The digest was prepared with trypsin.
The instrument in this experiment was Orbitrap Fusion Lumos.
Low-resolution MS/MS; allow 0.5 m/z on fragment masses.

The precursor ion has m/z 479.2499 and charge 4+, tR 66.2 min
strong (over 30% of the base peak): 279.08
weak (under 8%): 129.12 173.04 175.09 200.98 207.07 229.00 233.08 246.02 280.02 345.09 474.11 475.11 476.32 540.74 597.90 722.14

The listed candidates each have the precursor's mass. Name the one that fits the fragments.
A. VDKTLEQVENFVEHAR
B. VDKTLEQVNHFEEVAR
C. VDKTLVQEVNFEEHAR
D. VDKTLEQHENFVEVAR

The answer is D. Count of matched b and y ions: 3 for A, 6 for B, 3 for C and 9 for D.

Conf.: 0.99
Assignments: [(173.04, "y3 2+"), (474.11, "y4"), (279.08, "b5 2+"), (597.90, "b10 2+"), (475.11, "y4 isotope")]